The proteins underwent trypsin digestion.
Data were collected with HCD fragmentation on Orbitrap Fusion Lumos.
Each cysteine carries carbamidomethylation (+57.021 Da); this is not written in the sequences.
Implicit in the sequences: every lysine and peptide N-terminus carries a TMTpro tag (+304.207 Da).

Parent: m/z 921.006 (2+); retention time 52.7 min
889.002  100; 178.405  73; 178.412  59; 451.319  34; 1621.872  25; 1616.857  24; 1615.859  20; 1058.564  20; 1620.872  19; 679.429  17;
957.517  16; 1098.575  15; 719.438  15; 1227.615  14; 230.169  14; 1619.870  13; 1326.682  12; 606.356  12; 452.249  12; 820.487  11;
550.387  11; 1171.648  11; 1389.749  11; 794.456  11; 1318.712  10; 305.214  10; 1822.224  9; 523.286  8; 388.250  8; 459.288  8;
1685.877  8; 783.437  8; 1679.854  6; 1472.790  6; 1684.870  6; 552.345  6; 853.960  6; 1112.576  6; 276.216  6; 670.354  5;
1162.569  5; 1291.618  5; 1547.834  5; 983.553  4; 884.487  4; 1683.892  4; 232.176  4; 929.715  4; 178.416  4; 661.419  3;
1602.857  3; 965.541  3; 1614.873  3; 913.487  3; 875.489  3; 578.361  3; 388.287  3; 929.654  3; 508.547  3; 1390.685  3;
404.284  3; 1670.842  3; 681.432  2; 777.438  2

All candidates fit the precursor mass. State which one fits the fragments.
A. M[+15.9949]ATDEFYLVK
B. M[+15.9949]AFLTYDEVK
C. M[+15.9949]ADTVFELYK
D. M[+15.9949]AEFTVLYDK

B. Matched b and y ions by option: 8 for A, 17 for B, 7 for C and 6 for D.

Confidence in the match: very high
Interpreted peaks: 889.002 [parent-CH4SO²⁺]; 451.319 [y1]; 1058.564 [y6]; 679.429 [y3]; 957.517 [y5]; 1098.575 [b7-CH4SO]; 719.438 [b4-CH4SO]; 1227.615 [b8-CH4SO]; 1326.682 [b9-CH4SO]; 606.356 [b3-CH4SO]; 452.249 [b1]; 820.487 [b5-CH4SO]; 550.387 [y2]; 1171.648 [y7]; 1389.749 [y9]; 794.456 [y4]; 1318.712 [y8]; 305.214 [whole tag]; 523.286 [b2]; 459.288 [b2-CH4SO]; 783.437 [b4]; 670.354 [b3]; 1162.569 [b7]; 1291.618 [b8]; 983.553 [b6-CH4SO]; 884.487 [b5]; 661.419 [y3-H2O]; 1390.685 [b9]